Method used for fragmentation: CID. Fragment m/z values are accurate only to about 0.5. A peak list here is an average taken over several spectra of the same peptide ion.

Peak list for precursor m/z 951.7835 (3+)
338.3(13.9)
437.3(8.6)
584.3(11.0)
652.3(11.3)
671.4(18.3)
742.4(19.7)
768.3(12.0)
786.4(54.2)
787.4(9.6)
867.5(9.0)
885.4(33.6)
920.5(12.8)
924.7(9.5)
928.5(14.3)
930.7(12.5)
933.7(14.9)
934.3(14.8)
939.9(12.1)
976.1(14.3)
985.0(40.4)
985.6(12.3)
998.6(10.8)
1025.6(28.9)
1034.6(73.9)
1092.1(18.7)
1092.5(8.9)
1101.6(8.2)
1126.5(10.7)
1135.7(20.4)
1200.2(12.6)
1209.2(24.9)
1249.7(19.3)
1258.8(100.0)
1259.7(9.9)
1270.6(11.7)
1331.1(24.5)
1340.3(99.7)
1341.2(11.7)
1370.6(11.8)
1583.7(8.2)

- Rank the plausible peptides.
  HAQSLDPSYASINVDEQIVDSM(ox)VYR (near certain, 99%)

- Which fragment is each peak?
  338.3 y2; 437.3 y3; 584.3 y4; 652.3 b6; 671.4 y5; 742.4 b14^2; 768.3 y6-18; 786.4 y6; 787.4 y6 13C; 867.5 y7-18; 885.4 y7; 976.1 b18-18^2; 985.0 b18^2; 998.6 y8; 1025.6 b19-18^2; 1034.6 b19^2; 1092.1 b20^2; 1101.6 y19^2; 1126.5 y9; 1135.7 b21^2; 1200.2 b22-18^2; 1209.2 b22^2; 1249.7 b23-18^2; 1258.8 b23^2; 1270.6 b12; 1331.1 b24-18^2; 1340.3 b24^2; 1370.6 y11; 1583.7 y13

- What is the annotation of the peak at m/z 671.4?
  The peak at m/z 671.4 is assigned to y5, which represents the last 5 residues (SMVYR), charge 1+.

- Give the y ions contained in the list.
  y2, y3, y4, y5, y6, y7, y8, y9, y11, y13 and y19.

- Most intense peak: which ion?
  That's b23^2 at m/z 1258.8, in other words the first 23 residues (HAQSLDPSYASINVDEQIVDSMV), charge 2+.

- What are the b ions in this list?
  b6, b12, b14, b18, b19, b20, b21, b22, b23 and b24.